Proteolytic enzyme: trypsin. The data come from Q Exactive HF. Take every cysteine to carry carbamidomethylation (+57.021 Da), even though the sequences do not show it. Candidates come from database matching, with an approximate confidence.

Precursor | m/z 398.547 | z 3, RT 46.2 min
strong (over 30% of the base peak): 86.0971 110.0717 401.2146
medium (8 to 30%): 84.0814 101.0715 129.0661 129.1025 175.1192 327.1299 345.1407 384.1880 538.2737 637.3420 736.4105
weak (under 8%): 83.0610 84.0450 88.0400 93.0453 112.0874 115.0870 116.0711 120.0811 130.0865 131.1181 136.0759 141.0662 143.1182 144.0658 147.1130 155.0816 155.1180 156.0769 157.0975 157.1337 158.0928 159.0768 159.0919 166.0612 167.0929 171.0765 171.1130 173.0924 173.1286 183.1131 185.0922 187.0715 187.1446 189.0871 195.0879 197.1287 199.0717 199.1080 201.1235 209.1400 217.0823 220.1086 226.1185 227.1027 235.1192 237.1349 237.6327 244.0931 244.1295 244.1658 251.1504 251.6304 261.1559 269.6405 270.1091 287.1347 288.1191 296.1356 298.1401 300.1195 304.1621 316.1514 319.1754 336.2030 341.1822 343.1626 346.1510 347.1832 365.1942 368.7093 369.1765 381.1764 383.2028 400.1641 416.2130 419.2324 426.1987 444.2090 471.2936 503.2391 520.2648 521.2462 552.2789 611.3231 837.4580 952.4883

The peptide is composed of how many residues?
Peptide length = 11 residues.

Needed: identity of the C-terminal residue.
That is arginine (R).

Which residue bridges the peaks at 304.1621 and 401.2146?
A difference of 97.0525 is observed; it matches proline (P), residue mass 97.0528.

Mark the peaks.
  84.05 imm(E-H2O)
  86.10 imm(L/I)
  88.04 imm(D)
  101.07 internal-GA-CO
  110.07 imm(H)
  112.09 imm(R-NH3)
  129.07 internal-GA
  143.12 a2
  158.09 y1-NH3
  159.08 internal-AD-CO
  171.11 b2
  173.13 internal-TV-CO
  175.12 y1
  183.11 internal-TV-H2O
  187.07 internal-AD
  189.09 internal-DT-CO
  199.07 internal-DT-H2O
  199.11 internal-PE-CO
  201.12 internal-TV
  209.14 internal-VH-CO
  217.08 internal-DT
  227.10 internal-PE
  235.12 internal-HP
  237.13 internal-VH
  244.09 internal-GAD
  269.64 y4++
  270.11 internal-ADT-H2O
  287.13 y2-NH3
  288.12 internal-ADT
  298.14 internal-DTV-H2O
  304.16 y2
  316.15 internal-DTV
  319.18 y5++
  336.20 internal-VVH
  345.14 internal-GADT
  368.71 y6++
  383.20 y3-H2O
  384.19 y3-NH3
  401.21 y3
  419.23 y7++
  520.26 y4-H2O
  521.25 y4-NH3
  538.27 y4
  637.34 y5
  736.41 y6
  837.46 y7
  952.49 y8

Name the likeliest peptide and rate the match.
1. IGADTVVHPER 0.99

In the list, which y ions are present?
y1, y2, y3, y4, y5, y6, y7 and y8.